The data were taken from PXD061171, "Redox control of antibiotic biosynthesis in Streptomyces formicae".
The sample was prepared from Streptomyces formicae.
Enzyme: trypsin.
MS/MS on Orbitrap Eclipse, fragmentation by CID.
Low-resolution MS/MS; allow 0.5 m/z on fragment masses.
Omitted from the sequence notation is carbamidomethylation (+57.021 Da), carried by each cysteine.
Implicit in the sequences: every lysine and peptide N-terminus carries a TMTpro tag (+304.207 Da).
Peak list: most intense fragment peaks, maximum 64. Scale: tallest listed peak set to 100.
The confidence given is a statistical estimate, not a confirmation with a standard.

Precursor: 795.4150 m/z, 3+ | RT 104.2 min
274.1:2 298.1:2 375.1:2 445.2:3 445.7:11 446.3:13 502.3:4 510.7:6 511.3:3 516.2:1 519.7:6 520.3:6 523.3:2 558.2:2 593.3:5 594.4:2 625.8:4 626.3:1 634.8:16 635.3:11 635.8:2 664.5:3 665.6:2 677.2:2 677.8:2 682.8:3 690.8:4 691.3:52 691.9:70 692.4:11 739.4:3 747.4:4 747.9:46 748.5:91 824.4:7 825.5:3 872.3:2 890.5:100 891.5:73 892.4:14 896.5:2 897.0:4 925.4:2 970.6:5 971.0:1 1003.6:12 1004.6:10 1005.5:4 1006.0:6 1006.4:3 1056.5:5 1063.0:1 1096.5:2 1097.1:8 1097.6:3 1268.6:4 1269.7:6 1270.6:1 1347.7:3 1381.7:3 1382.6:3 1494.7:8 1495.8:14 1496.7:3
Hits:
  FADGETLDDLLPEAFATVR	0.99
Modifications: only the fixed ones
Formula: C101[13C]7H167N23[15N]2O35
Monoisotopic mass: 2383.2232 Da
Error: -0.0 ppm
Share of listed intensity explained: 54%
Backbone bonds with an ion: 8 of 18
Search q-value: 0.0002
Observed mass: 2383.223 Da
Identified fragments:
890.5: y8
891.5: y8 isotope
691.3: b10(2+)
747.9: b11(2+)
634.8: b9(2+)
446.3: y4
1003.6: y9
445.7: y8(2+)
1004.6: y9 isotope
1494.7: b11
824.4: b5
593.3: y5
1268.6: b9
625.8: b9-18(2+)
502.3: y9(2+)
664.5: y6
825.5: b5 isotope
1381.7: b10
896.5: b14(2+)
665.6: y6 isotope
523.3: b2
594.4: y5 isotope